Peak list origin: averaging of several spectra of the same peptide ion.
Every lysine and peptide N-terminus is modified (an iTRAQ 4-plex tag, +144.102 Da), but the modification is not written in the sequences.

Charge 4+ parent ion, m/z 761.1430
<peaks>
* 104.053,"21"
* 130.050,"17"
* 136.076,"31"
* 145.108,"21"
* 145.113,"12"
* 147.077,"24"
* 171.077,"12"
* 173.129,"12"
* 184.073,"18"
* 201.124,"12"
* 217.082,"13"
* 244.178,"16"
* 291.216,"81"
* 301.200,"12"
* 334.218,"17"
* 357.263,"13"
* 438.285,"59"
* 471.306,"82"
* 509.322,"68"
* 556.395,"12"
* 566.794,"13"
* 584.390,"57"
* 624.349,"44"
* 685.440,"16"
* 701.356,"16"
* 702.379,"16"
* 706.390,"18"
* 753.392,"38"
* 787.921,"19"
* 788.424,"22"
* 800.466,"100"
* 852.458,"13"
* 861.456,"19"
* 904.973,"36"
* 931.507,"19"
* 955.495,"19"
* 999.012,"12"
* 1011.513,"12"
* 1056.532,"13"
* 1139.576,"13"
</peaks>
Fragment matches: y1 +K (291.216), y2 +F (438.285), y3 +A (509.322), y4 +D (624.349), y5 +E (753.392), y6 +V (852.458), y9 +GET (1139.576), y10²⁺ +K (706.390), y11²⁺ +Y (787.921), y12²⁺ +F (861.456), y13²⁺ +S (904.973), y14²⁺ +T (955.495), y15²⁺ +S (999.012), b1 +V (244.178), b2 +L (357.263), b3 +N (471.306), b4 +I (584.390), b5 +T (685.440), b6 +D (800.466), b7 +M (931.507), a4 (556.395), int(TV-CO) (173.129), int(TV) (201.124), int(TD) (217.082), immonium M (104.053), immonium Y (136.076), cleaved tag (145.108), y11²⁺ 13C (788.424)
Best candidate: VLNITDMNSTSFYKGETVEDAFK (prob. 99%)
Monoisotopic mass: 3040.5429 Da
Intensity explained: 83%
Bonds covered: 20 of 22

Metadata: The sample comes from Plasmodium falciparum. These are HCD spectra.